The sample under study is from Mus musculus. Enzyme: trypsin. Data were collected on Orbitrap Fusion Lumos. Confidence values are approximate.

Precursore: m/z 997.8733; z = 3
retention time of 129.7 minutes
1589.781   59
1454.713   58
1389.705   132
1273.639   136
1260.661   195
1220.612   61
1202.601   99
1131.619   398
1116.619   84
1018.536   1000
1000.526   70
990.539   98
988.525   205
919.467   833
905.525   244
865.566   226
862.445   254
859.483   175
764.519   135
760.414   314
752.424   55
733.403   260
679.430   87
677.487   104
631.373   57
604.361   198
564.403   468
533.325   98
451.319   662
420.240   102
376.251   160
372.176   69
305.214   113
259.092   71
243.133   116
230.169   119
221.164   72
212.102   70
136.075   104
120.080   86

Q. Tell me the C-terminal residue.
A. Lysine [K].

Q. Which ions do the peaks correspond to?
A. 451.319 y(1), 564.403 y(2), 677.487 y(3), 764.519 y(4), 865.566 y(5), 420.240 b(1), 533.325 b(2), 604.361 b(3), 733.403 b(4), 862.445 b(5), 919.467 b(6), 1018.536 b(7), 1131.619 b(8), 1260.661 b(9), 1389.705 b(10), 1589.781 b(12), 1000.526 b(7)-H2O, 990.539 a(7), 243.133 int. LE, 259.092 int. EE, 372.176 int. LEE, 120.080 F immonium, 136.075 Y immonium, 305.214 tag ion

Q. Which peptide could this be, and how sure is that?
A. [TMTpro]-DLAEEGVLEEAEFYNITSLIK[TMTpro]
Posterior probability: 99%

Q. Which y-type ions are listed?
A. y1, y2, y3, y4 and y5.

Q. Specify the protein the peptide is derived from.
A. BTB/POZ domain-containing protein KCTD5 (Kctd5, Q8VC57), residues 116 to 136.

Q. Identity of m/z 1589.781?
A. m/z 1589.781 is b(12): the first 12 residues (DLAEEGVLEEAE), charge 1+.

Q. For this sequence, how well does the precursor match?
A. theoretical_mz=997.8735; error=-0.2 ppm.